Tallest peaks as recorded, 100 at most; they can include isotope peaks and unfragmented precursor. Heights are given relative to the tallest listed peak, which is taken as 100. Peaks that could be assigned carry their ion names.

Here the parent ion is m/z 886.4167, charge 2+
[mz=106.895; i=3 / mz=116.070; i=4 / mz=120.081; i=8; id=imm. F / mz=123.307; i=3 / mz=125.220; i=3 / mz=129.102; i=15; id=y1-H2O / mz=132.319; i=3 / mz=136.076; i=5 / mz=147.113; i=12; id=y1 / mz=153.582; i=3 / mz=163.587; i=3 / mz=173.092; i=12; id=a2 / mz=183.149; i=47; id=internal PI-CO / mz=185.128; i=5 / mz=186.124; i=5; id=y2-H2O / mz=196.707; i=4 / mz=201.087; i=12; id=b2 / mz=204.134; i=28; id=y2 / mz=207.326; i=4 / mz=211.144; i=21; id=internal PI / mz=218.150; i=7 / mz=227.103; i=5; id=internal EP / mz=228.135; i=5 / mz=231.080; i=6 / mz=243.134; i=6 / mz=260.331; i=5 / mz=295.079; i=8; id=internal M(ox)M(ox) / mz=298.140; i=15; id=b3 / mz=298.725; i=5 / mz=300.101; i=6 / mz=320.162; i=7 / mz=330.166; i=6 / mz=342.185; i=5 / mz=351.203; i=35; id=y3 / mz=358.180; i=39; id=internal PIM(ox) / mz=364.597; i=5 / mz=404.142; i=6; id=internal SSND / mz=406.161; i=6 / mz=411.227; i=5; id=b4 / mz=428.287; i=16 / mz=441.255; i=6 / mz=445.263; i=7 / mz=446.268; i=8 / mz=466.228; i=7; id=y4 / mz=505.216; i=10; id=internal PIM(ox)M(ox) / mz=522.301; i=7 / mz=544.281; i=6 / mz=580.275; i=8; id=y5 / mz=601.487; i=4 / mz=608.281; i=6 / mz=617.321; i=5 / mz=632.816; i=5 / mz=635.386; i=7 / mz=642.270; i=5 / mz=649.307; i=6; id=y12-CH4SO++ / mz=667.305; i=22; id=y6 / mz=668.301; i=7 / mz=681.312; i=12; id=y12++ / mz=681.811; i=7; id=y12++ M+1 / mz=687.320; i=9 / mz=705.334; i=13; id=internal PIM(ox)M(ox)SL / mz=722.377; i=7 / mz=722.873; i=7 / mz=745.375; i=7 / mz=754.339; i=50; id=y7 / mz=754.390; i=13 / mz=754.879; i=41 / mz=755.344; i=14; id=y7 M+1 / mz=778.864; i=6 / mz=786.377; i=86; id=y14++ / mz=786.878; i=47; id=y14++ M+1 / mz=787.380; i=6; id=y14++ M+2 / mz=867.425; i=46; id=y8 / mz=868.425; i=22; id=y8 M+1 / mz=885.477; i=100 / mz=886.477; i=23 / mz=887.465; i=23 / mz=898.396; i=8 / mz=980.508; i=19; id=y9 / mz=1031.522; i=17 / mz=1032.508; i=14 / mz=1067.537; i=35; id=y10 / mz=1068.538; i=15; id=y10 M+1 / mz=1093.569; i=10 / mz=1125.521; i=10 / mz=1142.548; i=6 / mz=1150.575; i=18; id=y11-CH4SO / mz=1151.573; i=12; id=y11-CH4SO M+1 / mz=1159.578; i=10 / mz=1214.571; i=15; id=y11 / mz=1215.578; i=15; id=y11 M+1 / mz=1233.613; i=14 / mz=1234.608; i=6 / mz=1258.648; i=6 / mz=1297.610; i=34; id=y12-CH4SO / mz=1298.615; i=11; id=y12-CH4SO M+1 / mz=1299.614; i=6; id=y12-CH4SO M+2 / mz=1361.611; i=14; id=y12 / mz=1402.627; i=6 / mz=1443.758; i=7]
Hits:
#1 AEPIM(ox)M(ox)SLLSSNDFGK (99%)
Share of listed intensity explained: 60%; Cleavages seen: 14 of 15; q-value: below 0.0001; Measured neutral mass: 1770.819 Da; Residues whose order the peaks leave open: A1-E2

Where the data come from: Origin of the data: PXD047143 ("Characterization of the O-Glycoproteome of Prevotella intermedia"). The sample was taken from Prevotella intermedia ATCC 25611 = DSM 20706. Sample details: strain: ATCC 25611. Protein cleavage by trypsin. Tandem mass spectra were obtained on Orbitrap Fusion Lumos.